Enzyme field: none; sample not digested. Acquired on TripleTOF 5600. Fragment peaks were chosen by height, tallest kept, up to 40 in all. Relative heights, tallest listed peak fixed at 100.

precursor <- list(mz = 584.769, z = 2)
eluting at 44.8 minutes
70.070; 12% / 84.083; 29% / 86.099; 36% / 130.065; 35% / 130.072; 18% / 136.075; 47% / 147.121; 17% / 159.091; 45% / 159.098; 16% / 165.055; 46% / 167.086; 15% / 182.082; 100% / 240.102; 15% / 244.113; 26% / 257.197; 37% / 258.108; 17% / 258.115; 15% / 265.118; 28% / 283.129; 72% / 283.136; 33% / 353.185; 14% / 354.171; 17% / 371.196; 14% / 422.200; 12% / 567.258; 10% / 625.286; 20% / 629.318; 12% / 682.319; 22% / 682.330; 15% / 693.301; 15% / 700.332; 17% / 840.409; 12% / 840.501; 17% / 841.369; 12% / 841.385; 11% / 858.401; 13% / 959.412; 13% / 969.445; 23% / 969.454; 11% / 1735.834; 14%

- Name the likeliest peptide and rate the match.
  QELSGQGWTY
Confidence: 0.99

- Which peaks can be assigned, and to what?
  182.082 -> y1, 283.129 -> y2, 136.075 -> imm(Y), 159.091 -> imm(W), 86.099 -> imm(L/I), 265.118 -> y2-H2O, 969.445 -> b9-H2O, 682.319 -> b7-H2O, 625.286 -> b6-H2O, 258.108 -> b2, 700.332 -> b7, 354.171 -> b3-NH3, 240.102 -> b2-H2O, 693.301 -> y6-H2O, 371.196 -> b3, 353.185 -> b3-H2O